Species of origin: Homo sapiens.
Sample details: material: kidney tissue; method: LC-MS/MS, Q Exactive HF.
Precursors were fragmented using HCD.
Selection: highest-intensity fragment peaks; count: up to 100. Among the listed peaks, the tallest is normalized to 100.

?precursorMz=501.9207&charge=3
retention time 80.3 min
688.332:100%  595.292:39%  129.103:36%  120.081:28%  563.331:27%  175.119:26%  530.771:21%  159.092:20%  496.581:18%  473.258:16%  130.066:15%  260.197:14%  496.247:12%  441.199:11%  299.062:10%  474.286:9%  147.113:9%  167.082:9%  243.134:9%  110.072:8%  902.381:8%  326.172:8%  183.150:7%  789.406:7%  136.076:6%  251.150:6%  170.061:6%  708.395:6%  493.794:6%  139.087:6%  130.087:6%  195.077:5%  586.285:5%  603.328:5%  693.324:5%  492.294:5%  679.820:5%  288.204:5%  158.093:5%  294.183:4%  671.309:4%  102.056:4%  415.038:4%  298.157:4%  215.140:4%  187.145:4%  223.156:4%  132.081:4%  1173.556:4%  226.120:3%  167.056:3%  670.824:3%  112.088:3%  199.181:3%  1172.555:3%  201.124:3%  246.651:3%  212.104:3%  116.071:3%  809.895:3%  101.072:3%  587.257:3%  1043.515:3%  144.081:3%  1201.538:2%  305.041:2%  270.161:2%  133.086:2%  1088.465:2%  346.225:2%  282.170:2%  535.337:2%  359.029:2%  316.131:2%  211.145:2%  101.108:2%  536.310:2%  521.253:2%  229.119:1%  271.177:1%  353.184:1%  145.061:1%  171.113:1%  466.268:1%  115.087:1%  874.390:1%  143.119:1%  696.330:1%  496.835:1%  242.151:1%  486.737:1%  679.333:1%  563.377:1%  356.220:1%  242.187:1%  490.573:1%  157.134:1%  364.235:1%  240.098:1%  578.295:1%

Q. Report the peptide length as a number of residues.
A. The peptide is 10 residues long.

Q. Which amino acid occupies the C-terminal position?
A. Arginine (R)

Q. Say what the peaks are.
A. 175.12 [y1]; 288.20 [y2]; 474.29 [y3]; 603.33 [y4]; 789.41 [y5]; 473.26 [y6++]; 530.77 [y7++]; 595.29 [y8++]; 688.33 [y9++]; 158.09 [b2++]; 271.18 [y2-NH3]; 1043.52 [y7-NH3]; 1172.56 [y8-NH3]; 586.29 [y8-H2O++]; 679.33 [y9-H2O++]; 679.82 [y9-NH3++]; 298.16 [b2-NH3]; 101.11 [a1]; 496.25 [precursor-NH3+++]; 316.13 [int(WE)]; 587.26 [int(WEDR)]; 102.06 [E immonium]; 112.09 [R-NH3 immonium]; 159.09 [W immonium]; 496.58 [precursor-NH3+++ iso1]; 1173.56 [y8-NH3 iso1]

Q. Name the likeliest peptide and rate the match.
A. KWEDRWEWLR
Reliability: very high, 99%
Runners-up: n/a